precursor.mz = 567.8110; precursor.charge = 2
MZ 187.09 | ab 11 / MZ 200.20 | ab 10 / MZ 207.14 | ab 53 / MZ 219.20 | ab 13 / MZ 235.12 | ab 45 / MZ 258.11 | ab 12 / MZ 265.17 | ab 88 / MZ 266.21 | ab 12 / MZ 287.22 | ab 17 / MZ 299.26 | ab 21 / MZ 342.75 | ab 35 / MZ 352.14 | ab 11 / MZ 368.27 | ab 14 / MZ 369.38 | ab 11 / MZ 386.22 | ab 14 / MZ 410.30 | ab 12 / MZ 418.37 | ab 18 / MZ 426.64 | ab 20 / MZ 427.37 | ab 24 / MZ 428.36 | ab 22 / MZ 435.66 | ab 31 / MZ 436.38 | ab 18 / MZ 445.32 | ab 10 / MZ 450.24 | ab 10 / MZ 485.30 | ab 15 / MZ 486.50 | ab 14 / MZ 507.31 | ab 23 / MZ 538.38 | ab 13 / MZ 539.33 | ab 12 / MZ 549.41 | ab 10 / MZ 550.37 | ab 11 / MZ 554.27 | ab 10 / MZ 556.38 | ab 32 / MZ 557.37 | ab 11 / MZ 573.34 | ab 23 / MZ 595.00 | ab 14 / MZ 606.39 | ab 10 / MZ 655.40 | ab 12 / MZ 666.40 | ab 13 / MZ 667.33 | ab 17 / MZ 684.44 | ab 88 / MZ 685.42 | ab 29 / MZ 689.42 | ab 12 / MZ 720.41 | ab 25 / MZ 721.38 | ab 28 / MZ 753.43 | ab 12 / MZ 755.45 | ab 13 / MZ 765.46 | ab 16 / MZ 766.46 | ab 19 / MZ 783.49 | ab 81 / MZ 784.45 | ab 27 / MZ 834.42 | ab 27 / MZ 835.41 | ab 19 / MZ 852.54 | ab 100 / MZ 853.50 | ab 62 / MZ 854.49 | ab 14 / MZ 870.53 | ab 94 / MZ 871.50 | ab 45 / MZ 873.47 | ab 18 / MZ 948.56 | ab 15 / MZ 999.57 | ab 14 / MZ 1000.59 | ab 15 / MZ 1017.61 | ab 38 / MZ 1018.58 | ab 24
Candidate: KAVEQQVSFV
Chance of being right: 99%
Mods: none | Chemical formula: C51H83N13O16 | Theoretical neutral mass: 1133.6081 Da | Matched intensity: 57% | Cleavages seen: 7 of 9 | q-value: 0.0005 | Stretches of unproven order: K1-A2, E4-Q5
Ion assignments: 200.20 -> b2, 265.17 -> y2, 299.26 -> b3, 342.75 -> b6++, 352.14 -> y3, 410.30 -> b4-H2O, 538.38 -> b5-H2O, 556.38 -> b5, 557.37 -> b5 M+1, 666.40 -> b6-H2O, 684.44 -> b6, 685.42 -> b6 M+1, 689.42 -> y6-H2O, 765.46 -> b7-H2O, 766.46 -> b7-NH3, 783.49 -> b7, 784.45 -> b7 M+1, 852.54 -> b8-H2O, 853.50 -> b8-H2O M+1, 870.53 -> b8, 871.50 -> b8 M+1, 999.57 -> b9-H2O, 1000.59 -> b9-NH3, 1017.61 -> b9, 1018.58 -> b9 M+1

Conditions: Conditions of this sample: organism: enrichment culture (Acetobacterium wieringae and Comamonas sp.); material: cells; medium: H2/bicarbonate minimal medium; treatment: no isoprene; time: 10 days. The protease here was trypsin. The measurements used Orbitrap Fusion Lumos as the mass spectrometer and HCD for fragmentation. Fragment masses are of low resolution, good to about 0.5 m/z.